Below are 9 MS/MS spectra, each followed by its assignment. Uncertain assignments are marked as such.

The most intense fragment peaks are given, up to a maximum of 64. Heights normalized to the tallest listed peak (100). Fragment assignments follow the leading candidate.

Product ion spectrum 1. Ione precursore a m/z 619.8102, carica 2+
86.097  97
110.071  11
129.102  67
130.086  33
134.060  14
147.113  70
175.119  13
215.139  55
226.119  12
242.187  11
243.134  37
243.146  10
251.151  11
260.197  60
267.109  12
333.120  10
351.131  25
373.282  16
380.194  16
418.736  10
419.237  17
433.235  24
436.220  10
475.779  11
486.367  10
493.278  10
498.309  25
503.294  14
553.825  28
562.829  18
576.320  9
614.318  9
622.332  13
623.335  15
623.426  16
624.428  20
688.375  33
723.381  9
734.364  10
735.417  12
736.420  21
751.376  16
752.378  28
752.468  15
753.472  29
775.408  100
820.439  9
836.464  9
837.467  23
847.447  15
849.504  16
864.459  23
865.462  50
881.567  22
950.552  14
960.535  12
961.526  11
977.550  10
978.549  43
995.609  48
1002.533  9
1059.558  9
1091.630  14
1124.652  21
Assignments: nothing assigned
Proposed sequence: no confident match

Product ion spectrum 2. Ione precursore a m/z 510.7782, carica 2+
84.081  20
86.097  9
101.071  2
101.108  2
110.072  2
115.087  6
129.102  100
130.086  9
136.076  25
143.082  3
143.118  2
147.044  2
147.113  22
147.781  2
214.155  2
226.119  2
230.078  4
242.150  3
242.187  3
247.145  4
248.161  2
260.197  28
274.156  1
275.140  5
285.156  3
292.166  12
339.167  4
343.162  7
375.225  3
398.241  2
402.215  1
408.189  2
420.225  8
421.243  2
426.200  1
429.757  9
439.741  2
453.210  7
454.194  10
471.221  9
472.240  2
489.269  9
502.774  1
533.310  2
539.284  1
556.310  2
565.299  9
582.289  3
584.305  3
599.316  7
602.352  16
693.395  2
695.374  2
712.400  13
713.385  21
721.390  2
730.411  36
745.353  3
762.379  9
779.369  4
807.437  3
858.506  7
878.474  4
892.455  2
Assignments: 84.081 -> immonium K-NH3; 86.097 -> immonium L/I; 101.108 -> immonium K; 129.102 -> y1-H2O; 130.086 -> y1-NH3; 143.118 -> a1; 147.113 -> y1; 242.187 -> y2-H2O; 260.197 -> y2; 375.225 -> y3; 472.240 -> y4-NH3; 489.269 -> y4; 602.352 -> y5
Proposed sequence: (ac)-KTM(ox)INDIK
Match confidence: 90%
Intensity explained: 45%
Residues the ladder does not order: K1-M3

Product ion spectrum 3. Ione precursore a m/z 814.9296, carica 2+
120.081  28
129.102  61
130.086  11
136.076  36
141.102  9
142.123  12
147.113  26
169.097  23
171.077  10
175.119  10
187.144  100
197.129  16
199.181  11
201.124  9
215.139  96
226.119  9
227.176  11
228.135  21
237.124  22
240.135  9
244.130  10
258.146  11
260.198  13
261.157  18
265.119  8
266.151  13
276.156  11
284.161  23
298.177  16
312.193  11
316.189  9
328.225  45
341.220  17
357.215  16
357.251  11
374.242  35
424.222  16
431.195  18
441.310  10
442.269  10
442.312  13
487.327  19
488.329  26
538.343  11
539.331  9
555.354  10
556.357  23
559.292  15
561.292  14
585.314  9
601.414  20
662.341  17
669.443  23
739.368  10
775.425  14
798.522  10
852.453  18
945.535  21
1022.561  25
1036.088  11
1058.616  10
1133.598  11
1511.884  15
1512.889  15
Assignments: 129.102 -> y1-H2O; 130.086 -> y1-NH3; 136.076 -> immonium Y; 147.113 -> y1; 187.144 -> a2; 197.129 -> b2-H2O; 215.139 -> b2; 244.130 -> y2-NH3; 261.157 -> y2; 298.177 -> b3-H2O; 316.189 -> b3; 424.222 -> y3; 739.368 -> y6; 852.453 -> y7; 1022.561 -> y9; 1133.598 -> y10-NH3
Proposed sequence: TITYQGILN(deam)SIYNK
Match confidence: 99%
Intensity explained: 39%
Residues the ladder does not order: T1-I2, Y4-Q5, G6-I7, N9-I11

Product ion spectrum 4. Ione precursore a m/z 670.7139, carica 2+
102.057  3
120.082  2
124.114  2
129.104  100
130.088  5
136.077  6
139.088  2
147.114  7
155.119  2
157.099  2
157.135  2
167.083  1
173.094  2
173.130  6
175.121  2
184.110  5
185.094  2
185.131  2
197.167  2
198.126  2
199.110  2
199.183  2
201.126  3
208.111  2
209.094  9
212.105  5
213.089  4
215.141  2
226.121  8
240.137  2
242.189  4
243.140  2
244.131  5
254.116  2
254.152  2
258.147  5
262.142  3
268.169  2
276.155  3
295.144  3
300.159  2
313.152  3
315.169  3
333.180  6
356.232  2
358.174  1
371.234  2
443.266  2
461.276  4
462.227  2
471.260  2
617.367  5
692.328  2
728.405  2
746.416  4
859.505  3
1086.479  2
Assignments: nothing assigned
Proposed sequence: no reliable match

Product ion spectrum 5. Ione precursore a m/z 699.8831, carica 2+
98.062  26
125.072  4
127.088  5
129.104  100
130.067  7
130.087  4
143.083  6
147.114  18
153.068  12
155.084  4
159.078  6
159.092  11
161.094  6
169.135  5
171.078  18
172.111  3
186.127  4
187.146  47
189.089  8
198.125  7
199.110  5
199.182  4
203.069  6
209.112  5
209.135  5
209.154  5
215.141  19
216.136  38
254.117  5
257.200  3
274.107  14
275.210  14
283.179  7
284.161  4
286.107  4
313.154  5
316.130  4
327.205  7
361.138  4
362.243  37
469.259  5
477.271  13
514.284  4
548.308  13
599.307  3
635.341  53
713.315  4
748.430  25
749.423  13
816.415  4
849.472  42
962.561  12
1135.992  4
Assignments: nothing assigned
Proposed sequence: unidentified

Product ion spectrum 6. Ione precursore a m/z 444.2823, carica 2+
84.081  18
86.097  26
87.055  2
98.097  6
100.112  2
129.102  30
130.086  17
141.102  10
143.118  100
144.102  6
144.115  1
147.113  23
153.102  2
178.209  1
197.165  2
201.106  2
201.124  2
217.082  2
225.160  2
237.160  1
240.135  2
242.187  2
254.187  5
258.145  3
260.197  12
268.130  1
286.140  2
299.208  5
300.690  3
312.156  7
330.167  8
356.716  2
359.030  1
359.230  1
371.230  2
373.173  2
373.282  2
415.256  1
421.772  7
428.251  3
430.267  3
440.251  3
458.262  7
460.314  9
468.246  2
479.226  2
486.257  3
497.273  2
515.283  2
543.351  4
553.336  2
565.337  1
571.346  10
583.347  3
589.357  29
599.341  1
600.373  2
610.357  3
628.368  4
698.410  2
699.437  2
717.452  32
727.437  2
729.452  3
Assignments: 84.081 -> immonium K-NH3; 86.097 -> immonium L/I; 129.102 -> y1-H2O; 130.086 -> y1-NH3; 143.118 -> a1; 147.113 -> y1; 201.124 -> int SI; 217.082 -> int ES; 242.187 -> y2-H2O; 258.145 -> b4(2+); 260.197 -> y2; 299.208 -> b2; 312.156 -> int ESI-H2O; 330.167 -> int ESI; 359.230 -> y6(2+); 371.230 -> b6(2+); 373.282 -> y3; 428.251 -> b3; 458.262 -> int KESI; 460.314 -> y4; 497.273 -> b4-H2O; 515.283 -> b4; 571.346 -> y5-H2O; 589.357 -> y5; 600.373 -> a5; 610.357 -> b5-H2O; 628.368 -> b5; 699.437 -> y6-H2O; 717.452 -> y6
Proposed sequence: (ac)-KKESILK
Match confidence: 99%
Intensity explained: 79%
Residues the ladder does not order: none

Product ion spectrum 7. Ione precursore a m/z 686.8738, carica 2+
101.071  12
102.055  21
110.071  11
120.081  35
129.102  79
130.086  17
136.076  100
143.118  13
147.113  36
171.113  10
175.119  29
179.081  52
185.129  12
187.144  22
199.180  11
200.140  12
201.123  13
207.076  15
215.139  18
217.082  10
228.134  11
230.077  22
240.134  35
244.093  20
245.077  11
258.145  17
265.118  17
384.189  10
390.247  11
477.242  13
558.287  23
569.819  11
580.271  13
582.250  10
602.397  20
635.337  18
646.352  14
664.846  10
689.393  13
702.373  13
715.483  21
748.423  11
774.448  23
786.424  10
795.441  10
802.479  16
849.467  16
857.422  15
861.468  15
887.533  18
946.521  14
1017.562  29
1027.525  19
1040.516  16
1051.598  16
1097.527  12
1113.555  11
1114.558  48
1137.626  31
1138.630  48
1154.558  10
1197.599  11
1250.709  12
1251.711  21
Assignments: nothing assigned
Proposed sequence: unassigned

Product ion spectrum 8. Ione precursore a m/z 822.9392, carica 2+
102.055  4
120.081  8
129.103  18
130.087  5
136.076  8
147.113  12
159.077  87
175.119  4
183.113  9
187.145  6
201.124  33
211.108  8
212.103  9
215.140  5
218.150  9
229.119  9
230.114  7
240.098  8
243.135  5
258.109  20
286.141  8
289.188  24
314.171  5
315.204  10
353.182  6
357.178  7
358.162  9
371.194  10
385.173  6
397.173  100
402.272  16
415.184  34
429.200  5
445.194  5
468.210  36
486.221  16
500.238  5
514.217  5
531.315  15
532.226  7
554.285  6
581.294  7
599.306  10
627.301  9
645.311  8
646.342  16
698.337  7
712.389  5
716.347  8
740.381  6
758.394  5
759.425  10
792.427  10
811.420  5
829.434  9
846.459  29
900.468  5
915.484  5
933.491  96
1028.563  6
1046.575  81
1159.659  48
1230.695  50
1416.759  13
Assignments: nothing assigned
Proposed sequence: no peptide assigned

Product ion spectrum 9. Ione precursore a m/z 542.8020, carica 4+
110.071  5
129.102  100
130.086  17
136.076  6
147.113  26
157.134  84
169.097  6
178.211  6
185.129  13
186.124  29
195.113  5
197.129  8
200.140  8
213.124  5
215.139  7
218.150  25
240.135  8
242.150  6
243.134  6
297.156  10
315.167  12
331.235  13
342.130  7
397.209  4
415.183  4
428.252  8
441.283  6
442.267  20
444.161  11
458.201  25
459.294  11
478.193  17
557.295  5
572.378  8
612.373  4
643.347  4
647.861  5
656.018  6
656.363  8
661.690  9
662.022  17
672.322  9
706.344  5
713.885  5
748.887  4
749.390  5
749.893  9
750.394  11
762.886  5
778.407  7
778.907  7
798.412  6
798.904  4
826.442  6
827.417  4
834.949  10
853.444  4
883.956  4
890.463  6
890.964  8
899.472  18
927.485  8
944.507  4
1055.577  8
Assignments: nothing assigned
Proposed sequence: unidentified

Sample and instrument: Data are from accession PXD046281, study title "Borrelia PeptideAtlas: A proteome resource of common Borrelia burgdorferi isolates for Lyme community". This sample is of Borreliella burgdorferi origin. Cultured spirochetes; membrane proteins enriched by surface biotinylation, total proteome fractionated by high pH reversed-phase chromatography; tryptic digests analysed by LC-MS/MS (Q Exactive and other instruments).